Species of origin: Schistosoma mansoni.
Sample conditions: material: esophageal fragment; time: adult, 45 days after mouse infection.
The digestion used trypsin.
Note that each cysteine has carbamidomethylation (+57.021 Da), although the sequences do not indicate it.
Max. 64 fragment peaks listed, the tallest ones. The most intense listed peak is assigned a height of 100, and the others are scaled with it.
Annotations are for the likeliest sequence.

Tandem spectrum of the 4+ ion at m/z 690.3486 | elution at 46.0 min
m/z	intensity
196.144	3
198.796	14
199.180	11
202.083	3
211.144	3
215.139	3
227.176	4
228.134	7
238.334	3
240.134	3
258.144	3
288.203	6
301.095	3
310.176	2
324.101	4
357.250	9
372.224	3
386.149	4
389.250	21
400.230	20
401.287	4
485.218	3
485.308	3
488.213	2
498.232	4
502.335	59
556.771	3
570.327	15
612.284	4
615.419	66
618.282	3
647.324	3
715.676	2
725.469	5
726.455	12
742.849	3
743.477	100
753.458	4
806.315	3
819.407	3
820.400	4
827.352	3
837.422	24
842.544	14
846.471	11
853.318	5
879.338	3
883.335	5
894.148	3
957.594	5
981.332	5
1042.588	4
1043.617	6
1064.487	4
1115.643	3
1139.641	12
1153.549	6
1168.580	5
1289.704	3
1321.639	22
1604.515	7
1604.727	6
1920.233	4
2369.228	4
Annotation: 288.203 is y2 +LR; 389.250 is y3 +T; 502.335 is y4 +I; 615.419 is y5 +I; 743.477 is y6 +Q; 842.544 is y7 +V; 1043.617 is y9 +SN; 258.144 is b2 +KE; 837.422 is b7; 1321.639 is b11; 742.849 is b12^2+ +Y; 372.224 is y3-NH3; 485.308 is y4-NH3; 725.469 is y6-H2O; 726.455 is y6-NH3; 240.134 is b2-H2O; 819.407 is b7-H2O; 820.400 is b7-NH3; 199.180 is int. II-CO; 202.083 is int. SN; 215.139 is int. TI; 227.176 is int. II; 228.134 is int. IN; 324.101 is int. YC; 386.149 is int. PCQ; 485.218 is int. PCQV
Call: KETINNHPCQVYCASNVQIITLR - 0.99
Bond coverage: 11 of 22
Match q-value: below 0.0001
Species: Schistosoma mansoni